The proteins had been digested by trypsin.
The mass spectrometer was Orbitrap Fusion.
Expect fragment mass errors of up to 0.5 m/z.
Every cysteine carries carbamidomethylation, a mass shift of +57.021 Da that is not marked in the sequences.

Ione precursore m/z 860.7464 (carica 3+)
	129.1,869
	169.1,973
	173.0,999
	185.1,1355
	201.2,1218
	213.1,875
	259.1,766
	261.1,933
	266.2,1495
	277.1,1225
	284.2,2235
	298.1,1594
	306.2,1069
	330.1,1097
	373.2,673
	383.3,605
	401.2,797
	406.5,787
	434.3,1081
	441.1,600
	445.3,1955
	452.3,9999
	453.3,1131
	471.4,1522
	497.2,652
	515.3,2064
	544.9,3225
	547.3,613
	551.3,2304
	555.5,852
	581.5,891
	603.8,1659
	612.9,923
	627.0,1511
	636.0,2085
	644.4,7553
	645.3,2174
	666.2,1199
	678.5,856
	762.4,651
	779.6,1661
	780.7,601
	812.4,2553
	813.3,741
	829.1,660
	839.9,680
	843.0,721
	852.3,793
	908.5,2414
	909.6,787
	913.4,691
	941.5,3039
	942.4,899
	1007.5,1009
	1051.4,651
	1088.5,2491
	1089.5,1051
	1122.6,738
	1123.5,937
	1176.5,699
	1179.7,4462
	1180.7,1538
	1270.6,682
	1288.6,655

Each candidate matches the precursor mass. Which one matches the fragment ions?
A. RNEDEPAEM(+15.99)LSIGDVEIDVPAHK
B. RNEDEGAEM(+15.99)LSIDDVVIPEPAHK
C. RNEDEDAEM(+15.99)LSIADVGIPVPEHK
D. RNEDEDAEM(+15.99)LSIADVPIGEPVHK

Choice A, RNEDEPAEM(+15.99)LSIGDVEIDVPAHK.

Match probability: 99%
Annotated peaks: 129.1 a1 or y1-H2O, 266.2 y2-H2O, 284.2 y2, 383.3 b3-NH3, 434.3 y4-H2O, 452.3 y4, 453.3 y4 M+1, 471.4 b8++, 497.2 b4-H2O, 515.3 b4, 544.9 b9++, 551.3 y5, 581.5 y11-H2O++, 636.0 b11-H2O++, 644.4 b5, 645.3 b5 M+1, 666.2 y6, 762.4 y7-NH3, 812.4 b7, 813.3 b7 M+1, 908.5 y8, 909.6 y8 M+1, 913.4 a8, 941.5 b8, 942.4 b8 M+1, 1007.5 y9, 1088.5 b9, 1089.5 b9 M+1, 1122.6 y10, 1179.7 y11, 1180.7 y11 M+1, 1270.6 b11-H2O, 1288.6 b11